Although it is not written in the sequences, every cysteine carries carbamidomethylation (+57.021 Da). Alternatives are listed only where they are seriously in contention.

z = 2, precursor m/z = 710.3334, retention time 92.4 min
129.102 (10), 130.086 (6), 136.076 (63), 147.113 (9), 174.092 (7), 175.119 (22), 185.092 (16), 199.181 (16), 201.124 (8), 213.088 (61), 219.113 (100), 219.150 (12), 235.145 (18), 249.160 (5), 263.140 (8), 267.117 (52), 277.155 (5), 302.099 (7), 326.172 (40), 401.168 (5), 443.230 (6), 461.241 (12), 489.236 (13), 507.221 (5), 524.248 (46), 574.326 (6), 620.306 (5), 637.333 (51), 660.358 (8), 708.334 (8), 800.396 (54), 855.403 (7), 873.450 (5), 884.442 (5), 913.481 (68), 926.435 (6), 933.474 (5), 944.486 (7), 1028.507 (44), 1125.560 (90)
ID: YMPDLYLGYER, very high
Modifications: none; Calculated monoisotopic mass: 1418.6540 Da; Bond coverage: 7 of 10; Protein's organism: Fusobacterium nucleatum; Residues the ladder does not order: Y1-M2, G8-E10
Fragment ions: [(1125.56, "y9"), (913.48, "y7"), (136.08, "immonium Y"), (213.09, "PD internal"), (800.40, "y6"), (267.12, "a2"), (637.33, "y5"), (524.25, "y4"), (1028.51, "y8"), (326.17, "PDL internal"), (175.12, "y1"), (185.09, "PD-28 internal"), (489.24, "PDLY internal"), (620.31, "y5-17"), (277.16, "LY internal"), (249.16, "LY-28 internal"), (507.22, "y4-17")]

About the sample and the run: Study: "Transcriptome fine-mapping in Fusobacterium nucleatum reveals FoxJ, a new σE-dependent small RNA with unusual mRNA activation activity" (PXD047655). This sample is of Fusobacterium nucleatum subsp. nucleatum ATCC 23726 origin. Conditions of this sample: strain: ATCC 23726; material: cells; genome: NZ_CP028109.1. The enzyme used for digestion was trypsin. Spectra were acquired by HCD fragmentation; the instrument was Orbitrap Fusion.